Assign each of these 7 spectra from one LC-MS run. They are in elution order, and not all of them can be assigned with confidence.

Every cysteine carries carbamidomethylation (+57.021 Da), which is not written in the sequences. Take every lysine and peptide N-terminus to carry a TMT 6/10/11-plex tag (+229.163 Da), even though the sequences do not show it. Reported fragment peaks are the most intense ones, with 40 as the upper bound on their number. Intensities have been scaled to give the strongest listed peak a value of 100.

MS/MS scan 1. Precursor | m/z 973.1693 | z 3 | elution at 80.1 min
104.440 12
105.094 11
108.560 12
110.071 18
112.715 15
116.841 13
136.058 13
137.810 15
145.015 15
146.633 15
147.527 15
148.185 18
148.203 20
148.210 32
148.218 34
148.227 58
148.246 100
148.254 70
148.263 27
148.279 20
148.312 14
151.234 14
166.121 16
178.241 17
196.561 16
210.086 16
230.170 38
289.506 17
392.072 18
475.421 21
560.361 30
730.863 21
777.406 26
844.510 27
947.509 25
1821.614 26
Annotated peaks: {"560.361": "y3 +PSK", "844.510": "y6 +GIN", "777.406": "b5", "947.509": "b7 +GI", "110.071": "imm(H)", "230.170": "tag ion"}
Potential peptides:
- MSTVEGICTSGSQAIGHQGINPSK - tentative

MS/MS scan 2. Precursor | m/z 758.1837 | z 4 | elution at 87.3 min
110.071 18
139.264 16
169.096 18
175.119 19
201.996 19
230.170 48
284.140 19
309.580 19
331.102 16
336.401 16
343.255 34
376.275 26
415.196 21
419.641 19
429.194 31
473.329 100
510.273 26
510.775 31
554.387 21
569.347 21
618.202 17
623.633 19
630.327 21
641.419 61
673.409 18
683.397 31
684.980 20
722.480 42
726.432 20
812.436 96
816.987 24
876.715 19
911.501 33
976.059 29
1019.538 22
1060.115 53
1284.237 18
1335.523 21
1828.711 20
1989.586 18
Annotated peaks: {"376.275": "y1 +K", "473.329": "y2 +P", "641.419": "y4 +PA", "976.059": "y15²⁺", "1060.115": "y17²⁺ +PA", "343.255": "b1 +I", "569.347": "b3 +PE", "683.397": "b4 +N", "812.436": "b5 +E", "911.501": "b6 +V", "816.987": "b11²⁺", "169.096": "internal PA", "554.387": "internal PVK", "722.480": "internal PAPVK", "230.170": "tag ion"}
Potential peptides:
- IPENEVPAPVKPGPDTTSTPAPK - fairly confident
Modifications: only the fixed ones | Theoretical neutral mass: 3028.7053 Da

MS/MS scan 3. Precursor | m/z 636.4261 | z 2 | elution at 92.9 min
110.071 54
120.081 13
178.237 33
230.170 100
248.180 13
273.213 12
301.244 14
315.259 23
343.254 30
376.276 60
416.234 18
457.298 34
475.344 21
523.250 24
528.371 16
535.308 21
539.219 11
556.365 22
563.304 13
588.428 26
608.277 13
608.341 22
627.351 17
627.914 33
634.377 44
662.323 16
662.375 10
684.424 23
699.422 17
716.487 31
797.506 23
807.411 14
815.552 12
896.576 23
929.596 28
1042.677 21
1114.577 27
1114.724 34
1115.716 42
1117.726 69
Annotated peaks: {"376.276": "y1 +K", "475.344": "y2 +V", "588.428": "y3 +L", "716.487": "y4 +Q", "815.552": "y5 +V", "929.596": "y6 +N", "343.254": "b1 +L", "457.298": "b2 +N", "556.365": "b3 +V", "684.424": "b4 +Q", "797.506": "b5 +L", "896.576": "b6 +V", "315.259": "a1", "528.371": "a3", "627.914": "parent-NH3²⁺", "230.170": "tag ion"}
Potential peptides:
- LNVQLVK - confident
Modifications: only the fixed ones | Theoretical neutral mass: 1270.8379 Da

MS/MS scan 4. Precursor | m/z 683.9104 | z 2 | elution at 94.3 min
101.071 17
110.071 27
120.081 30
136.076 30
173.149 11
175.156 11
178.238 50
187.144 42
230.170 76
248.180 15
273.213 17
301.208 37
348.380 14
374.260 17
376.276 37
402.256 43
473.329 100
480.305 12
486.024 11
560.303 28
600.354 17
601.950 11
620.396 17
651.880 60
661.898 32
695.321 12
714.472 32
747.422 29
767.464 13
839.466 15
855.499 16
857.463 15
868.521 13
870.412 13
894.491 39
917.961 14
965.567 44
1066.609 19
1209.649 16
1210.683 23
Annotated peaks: {"376.276": "y1 +K", "473.329": "y2 +P", "620.396": "y3 +F", "767.464": "y4 +F", "868.521": "y5 +T", "965.567": "y6 +P", "1066.609": "y7 +T", "301.208": "b1 +A", "402.256": "b2 +T", "600.354": "b4 +PT", "747.422": "b5 +F", "894.491": "b6 +F", "273.213": "a1", "374.260": "a2", "120.081": "imm(F)", "230.170": "tag ion"}
Potential peptides:
- ATPTFFPK - confident
Modifications: only the fixed ones | Theoretical neutral mass: 1365.8062 Da

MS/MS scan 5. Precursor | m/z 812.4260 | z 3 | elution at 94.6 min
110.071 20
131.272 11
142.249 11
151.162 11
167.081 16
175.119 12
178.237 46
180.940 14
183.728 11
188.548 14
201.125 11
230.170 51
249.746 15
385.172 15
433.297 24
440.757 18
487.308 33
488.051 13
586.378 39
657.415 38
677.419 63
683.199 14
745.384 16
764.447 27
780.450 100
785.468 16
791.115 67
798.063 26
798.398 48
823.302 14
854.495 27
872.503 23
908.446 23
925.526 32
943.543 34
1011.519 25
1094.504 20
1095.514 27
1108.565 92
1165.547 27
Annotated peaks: {"433.297": "y2 +GK", "677.419": "y4 +PF", "764.447": "y5 +S", "1011.519": "y7 +SC", "1108.565": "y8 +P", "487.308": "b3 +VAS", "586.378": "b4 +V", "657.415": "b5 +A", "785.468": "b6 +Q", "872.503": "b7 +S", "943.543": "b8 +A", "854.495": "b7-H2O", "925.526": "b8-H2O", "385.172": "internal APSE", "230.170": "tag ion"}
Potential peptides:
- VASVAQSAPSEAPSCSPFGK - confident
Modifications: only the fixed ones | Theoretical neutral mass: 2434.2568 Da

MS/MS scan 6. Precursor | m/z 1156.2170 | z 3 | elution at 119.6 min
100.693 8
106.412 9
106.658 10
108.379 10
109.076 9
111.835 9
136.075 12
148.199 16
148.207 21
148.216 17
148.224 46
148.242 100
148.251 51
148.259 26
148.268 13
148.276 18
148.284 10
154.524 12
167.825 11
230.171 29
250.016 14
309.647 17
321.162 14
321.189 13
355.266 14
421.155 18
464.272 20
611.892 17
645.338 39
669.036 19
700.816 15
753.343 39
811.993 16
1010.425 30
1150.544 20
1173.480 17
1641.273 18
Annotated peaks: {"645.338": "y5", "464.272": "b2 +AY", "753.343": "b4 +CE", "1010.425": "b6 +PC", "1173.480": "b7 +Y", "1150.544": "parent-NH3³⁺", "421.155": "internal PCY", "136.075": "imm(Y)", "230.171": "tag ion"}
Potential peptides:
- AYCEPCYINTLEQCSVCSKPIMER - tentative

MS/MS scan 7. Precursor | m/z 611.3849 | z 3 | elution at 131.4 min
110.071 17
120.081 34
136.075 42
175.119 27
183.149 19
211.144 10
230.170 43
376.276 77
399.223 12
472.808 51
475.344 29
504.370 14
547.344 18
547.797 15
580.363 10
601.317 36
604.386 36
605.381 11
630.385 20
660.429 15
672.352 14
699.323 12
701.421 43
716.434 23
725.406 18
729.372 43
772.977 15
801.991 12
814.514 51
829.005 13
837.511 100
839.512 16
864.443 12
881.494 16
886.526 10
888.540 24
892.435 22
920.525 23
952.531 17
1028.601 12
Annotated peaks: {"175.119": "y1 +R", "472.808": "y6²⁺", "547.344": "b3 +GLF", "660.429": "b4 +I", "888.540": "b6 +ID", "716.434": "b9²⁺ +EKG", "772.977": "b10²⁺ +I", "605.381": "parent-H2O³⁺", "120.081": "imm(F)", "230.170": "tag ion"}
Potential peptides:
- GLFIIDEKGILR - confident
Modifications: only the fixed ones | Theoretical neutral mass: 1831.1337 Da

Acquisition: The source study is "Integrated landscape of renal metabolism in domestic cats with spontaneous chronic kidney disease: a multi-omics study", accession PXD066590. Material from Felis catus was analysed. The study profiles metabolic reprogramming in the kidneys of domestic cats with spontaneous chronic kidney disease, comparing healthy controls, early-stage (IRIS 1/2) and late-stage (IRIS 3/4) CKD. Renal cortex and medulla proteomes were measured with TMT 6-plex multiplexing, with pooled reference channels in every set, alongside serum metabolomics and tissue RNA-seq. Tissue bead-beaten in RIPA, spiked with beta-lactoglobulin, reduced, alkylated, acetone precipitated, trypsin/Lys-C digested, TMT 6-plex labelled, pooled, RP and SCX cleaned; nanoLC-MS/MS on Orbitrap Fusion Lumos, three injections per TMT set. Conditions of this sample: material: kidney medulla. Cleavage enzyme: trypsin. The mass spectrometer was Orbitrap Fusion Lumos.